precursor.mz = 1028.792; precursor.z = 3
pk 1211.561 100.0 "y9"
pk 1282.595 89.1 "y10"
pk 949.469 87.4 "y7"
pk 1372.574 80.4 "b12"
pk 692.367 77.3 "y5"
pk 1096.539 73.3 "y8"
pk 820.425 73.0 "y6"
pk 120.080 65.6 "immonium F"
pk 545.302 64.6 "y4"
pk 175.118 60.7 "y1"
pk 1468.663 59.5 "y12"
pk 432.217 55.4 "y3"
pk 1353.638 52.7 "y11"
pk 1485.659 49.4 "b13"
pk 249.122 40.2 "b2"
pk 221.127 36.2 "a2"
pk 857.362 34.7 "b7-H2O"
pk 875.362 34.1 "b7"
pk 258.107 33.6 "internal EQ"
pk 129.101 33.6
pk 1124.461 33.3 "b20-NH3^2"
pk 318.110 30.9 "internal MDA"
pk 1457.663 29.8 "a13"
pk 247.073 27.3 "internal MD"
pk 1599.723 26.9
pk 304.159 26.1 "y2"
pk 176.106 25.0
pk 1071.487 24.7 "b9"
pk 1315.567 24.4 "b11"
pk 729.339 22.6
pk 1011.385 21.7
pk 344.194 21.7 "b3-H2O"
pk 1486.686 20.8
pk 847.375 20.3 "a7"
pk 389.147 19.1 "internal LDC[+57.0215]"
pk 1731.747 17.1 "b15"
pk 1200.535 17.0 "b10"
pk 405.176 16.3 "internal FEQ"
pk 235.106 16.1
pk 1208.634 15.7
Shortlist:
* FTLDC[+57.0215]THPVEDGIMDAAN[+0.9840]FEQFLQER (0.99)
Molecular formula: C134H198N34O46S2
Calculated mass: 3083.3641 Da
Backbone bonds with an ion: 19 of 25
Organism: Homo sapiens
Precursor neutral mass: 3083.354 Da
Order not fixed by the main ion series: F1-T2, L3-H7, P8-V9

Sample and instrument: The origin of the sample is Homo sapiens. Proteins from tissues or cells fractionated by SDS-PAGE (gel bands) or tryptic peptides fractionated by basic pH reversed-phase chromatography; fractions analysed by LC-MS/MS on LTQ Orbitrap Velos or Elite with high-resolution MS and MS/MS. Sample conditions: clinical group: histologically normal; time: fetal; material: heart; extract: basic reversed-phase peptide fractionation; method: basic reversed-phase fractionation, LTQ Orbitrap Elite; fraction: 03. For digestion, trypsin was used. Peptides were fragmented with HCD.